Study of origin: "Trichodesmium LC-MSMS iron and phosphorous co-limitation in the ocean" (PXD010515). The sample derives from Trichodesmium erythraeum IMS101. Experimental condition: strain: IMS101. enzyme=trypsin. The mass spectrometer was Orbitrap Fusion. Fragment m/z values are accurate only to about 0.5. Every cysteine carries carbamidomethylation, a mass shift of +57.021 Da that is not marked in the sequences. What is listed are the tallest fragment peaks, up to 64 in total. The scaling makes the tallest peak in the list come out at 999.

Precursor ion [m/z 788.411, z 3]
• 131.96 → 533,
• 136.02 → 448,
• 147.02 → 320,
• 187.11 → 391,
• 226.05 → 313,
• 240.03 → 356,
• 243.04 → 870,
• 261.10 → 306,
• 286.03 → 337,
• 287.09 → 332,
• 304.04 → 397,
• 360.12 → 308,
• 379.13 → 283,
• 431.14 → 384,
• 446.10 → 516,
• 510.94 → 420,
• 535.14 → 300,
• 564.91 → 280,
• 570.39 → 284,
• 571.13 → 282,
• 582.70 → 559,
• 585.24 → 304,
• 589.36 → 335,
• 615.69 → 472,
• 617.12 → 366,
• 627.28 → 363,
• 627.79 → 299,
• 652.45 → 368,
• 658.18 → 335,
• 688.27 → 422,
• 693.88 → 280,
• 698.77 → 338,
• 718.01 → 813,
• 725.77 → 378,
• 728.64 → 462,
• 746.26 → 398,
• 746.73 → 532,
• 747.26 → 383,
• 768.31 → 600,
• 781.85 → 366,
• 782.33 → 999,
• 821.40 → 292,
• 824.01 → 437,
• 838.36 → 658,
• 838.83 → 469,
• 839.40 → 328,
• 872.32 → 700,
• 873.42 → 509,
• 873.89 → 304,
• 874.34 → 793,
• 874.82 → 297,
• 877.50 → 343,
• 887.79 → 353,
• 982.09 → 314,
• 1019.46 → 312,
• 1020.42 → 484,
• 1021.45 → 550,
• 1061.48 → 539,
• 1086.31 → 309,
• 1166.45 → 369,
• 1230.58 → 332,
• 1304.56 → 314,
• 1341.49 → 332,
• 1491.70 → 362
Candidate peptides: {"NQCTIALAGGNTPRPLYEFIK": "90%"}
Theoretical neutral mass: 2362.2104 Da; Explained intensity: 27%; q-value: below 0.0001; Precursor neutral mass: 2362.211 Da
Marked peaks: 136.02 -> Imm-Y; 147.02 -> y1; 243.04 -> b2; 617.12 -> b5; 688.27 -> b6; 718.01 -> y12^2; 746.73 -> y13^2; 781.85 -> y14^2; 838.36 -> y15^2; 872.32 -> b8; 874.34 -> y16^2; 1061.48 -> y19^2; 1491.70 -> y13